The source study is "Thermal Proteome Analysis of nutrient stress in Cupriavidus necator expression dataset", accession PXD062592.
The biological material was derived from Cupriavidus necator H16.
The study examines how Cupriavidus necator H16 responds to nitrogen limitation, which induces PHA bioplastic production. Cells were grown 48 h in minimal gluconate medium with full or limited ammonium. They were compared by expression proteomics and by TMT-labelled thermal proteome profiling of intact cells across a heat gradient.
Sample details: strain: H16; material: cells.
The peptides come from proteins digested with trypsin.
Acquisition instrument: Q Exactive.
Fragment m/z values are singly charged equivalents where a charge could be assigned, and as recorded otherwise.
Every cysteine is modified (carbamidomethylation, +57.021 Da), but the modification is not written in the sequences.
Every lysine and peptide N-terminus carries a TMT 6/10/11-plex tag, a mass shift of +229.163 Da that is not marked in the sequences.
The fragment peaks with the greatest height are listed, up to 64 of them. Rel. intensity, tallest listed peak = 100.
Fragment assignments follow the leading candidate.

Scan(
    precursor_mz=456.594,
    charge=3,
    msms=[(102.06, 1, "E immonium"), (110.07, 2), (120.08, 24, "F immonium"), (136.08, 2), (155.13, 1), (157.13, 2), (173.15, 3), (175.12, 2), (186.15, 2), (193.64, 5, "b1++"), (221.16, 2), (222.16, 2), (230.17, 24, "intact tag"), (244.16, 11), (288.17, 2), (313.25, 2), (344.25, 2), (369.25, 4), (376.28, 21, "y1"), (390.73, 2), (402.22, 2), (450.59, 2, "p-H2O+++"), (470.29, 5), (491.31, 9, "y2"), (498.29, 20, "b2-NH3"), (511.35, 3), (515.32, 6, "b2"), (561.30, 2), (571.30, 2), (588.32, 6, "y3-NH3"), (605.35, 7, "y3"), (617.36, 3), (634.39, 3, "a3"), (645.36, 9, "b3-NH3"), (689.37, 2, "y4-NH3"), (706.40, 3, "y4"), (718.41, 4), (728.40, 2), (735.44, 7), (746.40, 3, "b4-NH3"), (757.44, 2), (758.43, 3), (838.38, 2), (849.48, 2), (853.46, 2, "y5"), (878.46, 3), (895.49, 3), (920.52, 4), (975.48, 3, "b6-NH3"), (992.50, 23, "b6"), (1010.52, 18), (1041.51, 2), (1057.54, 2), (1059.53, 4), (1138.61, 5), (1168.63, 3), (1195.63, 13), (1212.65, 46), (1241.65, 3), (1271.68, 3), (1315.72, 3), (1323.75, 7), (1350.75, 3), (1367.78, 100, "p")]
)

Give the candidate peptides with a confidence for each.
{"REFTNDK": 0.99}